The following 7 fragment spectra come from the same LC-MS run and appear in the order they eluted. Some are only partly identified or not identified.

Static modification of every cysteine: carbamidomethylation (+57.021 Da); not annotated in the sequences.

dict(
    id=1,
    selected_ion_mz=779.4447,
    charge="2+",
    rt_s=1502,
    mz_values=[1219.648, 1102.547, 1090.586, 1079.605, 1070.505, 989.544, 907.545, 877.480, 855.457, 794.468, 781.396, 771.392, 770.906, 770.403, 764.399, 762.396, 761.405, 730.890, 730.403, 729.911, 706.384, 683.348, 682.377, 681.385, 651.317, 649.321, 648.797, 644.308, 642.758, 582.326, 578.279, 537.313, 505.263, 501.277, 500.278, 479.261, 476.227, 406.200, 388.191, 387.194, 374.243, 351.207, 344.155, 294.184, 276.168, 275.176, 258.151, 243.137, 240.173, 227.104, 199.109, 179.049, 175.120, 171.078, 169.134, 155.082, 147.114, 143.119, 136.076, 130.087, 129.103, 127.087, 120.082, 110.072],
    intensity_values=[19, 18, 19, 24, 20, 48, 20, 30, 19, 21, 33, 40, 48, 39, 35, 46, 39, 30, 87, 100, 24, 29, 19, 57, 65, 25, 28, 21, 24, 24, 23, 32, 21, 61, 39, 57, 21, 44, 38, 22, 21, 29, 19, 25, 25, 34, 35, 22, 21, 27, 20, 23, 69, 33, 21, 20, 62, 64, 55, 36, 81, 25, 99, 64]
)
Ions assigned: y14++ = 729.911, imm(F) = 120.082, y1-H2O = 129.103, y7 = 651.317, y1 = 147.114, b6 = 681.385, y5 = 479.261, y1-NH3 = 130.087, y8 = 764.399, y9 = 877.480, y3 = 351.207, y2 = 294.184, b5 = 582.326, b10 = 1079.605, b14++ = 706.384, b7 = 794.468, a2 = 169.134, b8 = 907.545, y11 = 1090.586, y12 = 1219.648
Peptide call: VPK[+14.0157]ENVLIGDGAGFK
Reliability: probable
Molecular formula: C71H116N18O21 | Theoretical neutral mass: 1556.8562 Da | Precursor error: +11.9 ppm | Matched intensity: 36% | Protein's organism: Homo sapiens | Measured neutral mass: 1556.875 Da

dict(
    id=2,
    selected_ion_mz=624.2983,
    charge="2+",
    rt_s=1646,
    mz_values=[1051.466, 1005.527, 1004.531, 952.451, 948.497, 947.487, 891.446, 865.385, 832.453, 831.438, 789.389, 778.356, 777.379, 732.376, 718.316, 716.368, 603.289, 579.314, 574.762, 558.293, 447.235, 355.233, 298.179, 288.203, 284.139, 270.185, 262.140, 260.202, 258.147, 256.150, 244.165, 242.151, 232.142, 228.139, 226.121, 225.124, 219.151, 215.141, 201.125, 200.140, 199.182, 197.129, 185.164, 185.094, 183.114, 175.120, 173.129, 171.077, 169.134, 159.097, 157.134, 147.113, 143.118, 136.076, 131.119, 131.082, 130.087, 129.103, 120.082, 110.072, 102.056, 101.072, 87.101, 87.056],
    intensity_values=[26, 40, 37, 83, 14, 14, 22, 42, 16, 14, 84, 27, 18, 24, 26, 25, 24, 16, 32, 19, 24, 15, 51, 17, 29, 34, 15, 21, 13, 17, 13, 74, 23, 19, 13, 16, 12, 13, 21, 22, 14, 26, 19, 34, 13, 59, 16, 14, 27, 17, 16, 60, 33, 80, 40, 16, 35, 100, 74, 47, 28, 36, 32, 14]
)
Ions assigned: imm(F) = 120.082, y1 = 175.120, y7 = 865.385, imm(Q) = 101.072, y9++ = 574.762, a2 = 169.134, y8 = 1051.466, y6 = 718.316, b2 = 197.129, y5 = 603.289, y2 = 232.142
Peptide call: VPWFDQQN[+0.9840]GR
Reliability: probable
Molecular formula: C56H78N16O17 | Theoretical neutral mass: 1246.5731 Da | Precursor error: +7.2 ppm | Matched intensity: 21% | Protein's organism: Homo sapiens | Measured neutral mass: 1246.582 Da

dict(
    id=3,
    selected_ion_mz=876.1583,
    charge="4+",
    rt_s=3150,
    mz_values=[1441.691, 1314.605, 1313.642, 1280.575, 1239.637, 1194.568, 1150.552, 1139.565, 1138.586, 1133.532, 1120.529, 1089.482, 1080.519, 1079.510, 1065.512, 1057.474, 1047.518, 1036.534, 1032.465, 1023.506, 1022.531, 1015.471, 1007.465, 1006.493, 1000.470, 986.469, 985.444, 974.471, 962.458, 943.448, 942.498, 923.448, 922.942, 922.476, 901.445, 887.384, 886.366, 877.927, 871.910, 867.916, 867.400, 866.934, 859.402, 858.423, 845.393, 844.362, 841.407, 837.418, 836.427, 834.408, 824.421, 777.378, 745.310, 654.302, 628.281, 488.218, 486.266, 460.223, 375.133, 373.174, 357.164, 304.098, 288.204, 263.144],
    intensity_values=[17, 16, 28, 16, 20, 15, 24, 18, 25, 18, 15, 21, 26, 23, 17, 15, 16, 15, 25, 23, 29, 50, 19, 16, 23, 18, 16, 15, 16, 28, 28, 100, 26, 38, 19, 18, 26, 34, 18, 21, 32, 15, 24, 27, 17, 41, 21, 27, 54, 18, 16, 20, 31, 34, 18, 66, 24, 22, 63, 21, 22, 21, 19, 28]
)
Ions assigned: y8 = 923.448, b4 = 488.218, b3 = 375.133, y7 = 836.427, y17++ = 1015.471, b7 = 844.362, b6 = 745.310, y9 = 1022.531, y11 = 1313.642, b8 = 943.448, y10 = 1150.552, b9 = 1000.470, a4 = 460.223, b2 = 304.098, internal PCVVGD = 628.281, y15++ = 871.910, y10-NH3 = 1133.532, y12 = 1441.691, y17-H2O++ = 1006.493, y19-H2O++ = 1120.529
Peptide call: [+43.0058]-MEAIPCVVGDEEVWTSDVQYQVSPFNHGHK
Reliability: probable
Molecular formula: C153H225N41O50S2 | Theoretical neutral mass: 3500.5765 Da | Precursor error: +7.9 ppm | Matched intensity: 42% | Protein's organism: Homo sapiens | Measured neutral mass: 3500.604 Da

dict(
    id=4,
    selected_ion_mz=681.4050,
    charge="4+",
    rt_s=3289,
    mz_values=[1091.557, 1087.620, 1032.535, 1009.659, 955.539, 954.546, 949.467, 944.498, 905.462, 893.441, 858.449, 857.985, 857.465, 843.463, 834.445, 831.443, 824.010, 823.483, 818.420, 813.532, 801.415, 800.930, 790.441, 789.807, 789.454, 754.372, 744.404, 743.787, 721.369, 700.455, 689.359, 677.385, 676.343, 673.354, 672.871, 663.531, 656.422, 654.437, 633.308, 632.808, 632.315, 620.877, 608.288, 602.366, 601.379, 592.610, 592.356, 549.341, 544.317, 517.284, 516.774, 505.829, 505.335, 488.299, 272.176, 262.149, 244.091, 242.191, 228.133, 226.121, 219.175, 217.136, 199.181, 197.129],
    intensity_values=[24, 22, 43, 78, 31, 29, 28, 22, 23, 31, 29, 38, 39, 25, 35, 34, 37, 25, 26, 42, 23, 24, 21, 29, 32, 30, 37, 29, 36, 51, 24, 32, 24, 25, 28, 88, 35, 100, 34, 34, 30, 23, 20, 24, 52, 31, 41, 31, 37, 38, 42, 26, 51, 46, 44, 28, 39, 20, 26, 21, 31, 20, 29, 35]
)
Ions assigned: y9 = 1009.659, y5 = 601.379, y6 = 700.455, y9++ = 505.335, y4 = 488.299, y7 = 813.532, y21++++ = 592.356, b15++ = 857.465, b2 = 244.091, b6 = 721.369, b7 = 834.445, y21++++ M+1 = 592.610, b17++ = 955.539, y15+++ = 549.341, y20+++ = 743.787, b8 = 949.467, b14++ = 800.930, b5 = 608.288
Peptide call: NELHNLLDKPQLQGIPVLVLGNK[+14.0157]R
Reliability: probable
Molecular formula: C122H208N36O34 | Theoretical neutral mass: 2721.5654 Da | Precursor error: +9.4 ppm | Matched intensity: 32% | Measured neutral mass: 2721.591 Da

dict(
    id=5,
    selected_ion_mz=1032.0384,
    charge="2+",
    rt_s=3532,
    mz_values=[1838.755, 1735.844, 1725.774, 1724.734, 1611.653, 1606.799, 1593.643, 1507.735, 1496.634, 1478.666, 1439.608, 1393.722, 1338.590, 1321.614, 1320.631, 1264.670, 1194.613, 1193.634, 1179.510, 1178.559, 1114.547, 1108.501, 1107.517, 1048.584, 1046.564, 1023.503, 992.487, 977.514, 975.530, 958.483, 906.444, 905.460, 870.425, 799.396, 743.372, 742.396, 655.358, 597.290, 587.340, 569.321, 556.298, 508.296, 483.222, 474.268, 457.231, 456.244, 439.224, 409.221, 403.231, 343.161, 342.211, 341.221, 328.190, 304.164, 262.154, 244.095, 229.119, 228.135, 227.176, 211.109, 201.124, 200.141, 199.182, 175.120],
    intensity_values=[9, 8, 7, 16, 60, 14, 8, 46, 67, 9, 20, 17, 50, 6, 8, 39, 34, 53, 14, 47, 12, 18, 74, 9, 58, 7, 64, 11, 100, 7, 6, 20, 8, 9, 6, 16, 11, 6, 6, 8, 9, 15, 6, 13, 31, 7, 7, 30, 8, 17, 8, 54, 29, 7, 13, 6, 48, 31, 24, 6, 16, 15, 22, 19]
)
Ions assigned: y8 = 975.530, y9 = 1046.564, y10 = 1193.634, b2 = 229.119, y11 = 1264.670, b4 = 457.231, b3 = 328.190, y1 = 175.120, y12 = 1393.722, internal EVN = 343.161, a2 = 201.124, y4 = 474.268, b7 = 799.396, b5 = 556.298, b8 = 870.425, y3 = 403.231, y2 = 304.164, b4-H2O = 439.224, prec-NH3++ = 1023.503, b2-H2O = 211.109
Peptide call: DLVEVNEAFAPQYLAVER
Reliability: secure
Molecular formula: C93H143N23O30 | Theoretical neutral mass: 2062.0371 Da | Precursor error: +12.2 ppm | Matched intensity: 35% | Protein's organism: Homo sapiens | Measured neutral mass: 2062.062 Da | Specificity: one end was not made by the enzyme

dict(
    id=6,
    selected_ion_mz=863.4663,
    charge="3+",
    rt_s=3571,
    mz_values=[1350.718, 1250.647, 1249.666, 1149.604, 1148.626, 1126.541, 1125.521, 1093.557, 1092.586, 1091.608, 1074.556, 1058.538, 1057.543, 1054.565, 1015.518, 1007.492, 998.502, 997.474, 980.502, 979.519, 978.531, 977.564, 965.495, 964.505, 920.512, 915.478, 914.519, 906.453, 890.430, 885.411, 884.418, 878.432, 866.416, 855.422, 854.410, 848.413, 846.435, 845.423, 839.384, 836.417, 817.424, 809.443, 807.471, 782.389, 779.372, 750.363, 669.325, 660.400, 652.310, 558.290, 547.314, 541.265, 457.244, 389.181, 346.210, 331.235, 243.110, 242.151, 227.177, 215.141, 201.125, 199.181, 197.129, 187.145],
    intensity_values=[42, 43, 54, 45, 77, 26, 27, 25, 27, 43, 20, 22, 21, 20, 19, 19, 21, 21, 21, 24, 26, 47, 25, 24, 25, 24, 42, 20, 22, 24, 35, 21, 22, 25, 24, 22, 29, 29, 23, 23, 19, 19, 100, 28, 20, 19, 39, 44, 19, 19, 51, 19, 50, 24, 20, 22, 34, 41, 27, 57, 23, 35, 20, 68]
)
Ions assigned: y7 = 807.471, y11 = 1148.626, a2 = 187.145, b2 = 215.141, y12 = 1249.666, y5 = 547.314, b4 = 457.244, y9 = 977.564, y6 = 660.400, y10 = 1091.608, y13 = 1350.718, internal QL = 242.151, b6 = 669.325, b8 = 884.418, internal NQ = 243.110, internal LS = 201.125, y3 = 331.235, b8-H2O = 866.416, b2-H2O = 197.129, internal PDSQL = 541.265, b6-NH3 = 652.310
Peptide call: TLNQPDSQLQLTTGNGLFLSEGLK[+14.0157]
Reliability: favoured
Other possibilities: TLNQPDSQLQLTTGNGLFLSE[+14.0157]GLK, outside chance
These differ only in where the modification sits.
Measured neutral mass: 2587.377 Da

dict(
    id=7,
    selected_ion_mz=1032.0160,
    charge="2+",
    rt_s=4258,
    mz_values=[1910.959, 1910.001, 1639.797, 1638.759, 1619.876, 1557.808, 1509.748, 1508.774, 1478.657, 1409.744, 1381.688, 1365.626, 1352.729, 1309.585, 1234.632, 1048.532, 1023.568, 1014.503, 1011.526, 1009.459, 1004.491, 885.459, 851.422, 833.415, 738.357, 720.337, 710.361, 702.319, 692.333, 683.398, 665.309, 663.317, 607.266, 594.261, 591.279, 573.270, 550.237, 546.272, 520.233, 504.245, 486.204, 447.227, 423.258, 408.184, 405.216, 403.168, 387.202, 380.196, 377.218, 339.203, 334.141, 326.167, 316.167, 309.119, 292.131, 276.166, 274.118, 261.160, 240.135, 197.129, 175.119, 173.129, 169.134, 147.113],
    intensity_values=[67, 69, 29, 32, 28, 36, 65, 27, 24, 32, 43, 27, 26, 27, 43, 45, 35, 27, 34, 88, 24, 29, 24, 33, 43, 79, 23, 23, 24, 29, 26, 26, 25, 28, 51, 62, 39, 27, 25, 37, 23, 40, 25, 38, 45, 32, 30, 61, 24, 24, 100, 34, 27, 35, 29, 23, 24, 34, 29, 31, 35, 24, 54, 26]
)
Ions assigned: no ion series assigned
Peptide call: unassigned
Measured neutral mass: 2062.017 Da

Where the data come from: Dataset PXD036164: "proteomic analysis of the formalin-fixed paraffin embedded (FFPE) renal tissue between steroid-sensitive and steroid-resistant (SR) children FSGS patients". Species sampled: Homo sapiens. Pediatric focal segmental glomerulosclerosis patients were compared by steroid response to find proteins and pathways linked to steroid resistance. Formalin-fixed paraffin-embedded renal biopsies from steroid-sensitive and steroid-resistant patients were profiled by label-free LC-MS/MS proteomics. The sample: material: kidney biopsy, formalin-fixed paraffin-embedded; clinical group: focal segmental glomerulosclerosis (children). The digest was prepared with trypsin. MS instrument: Q Exactive HF | fragmentation: HCD.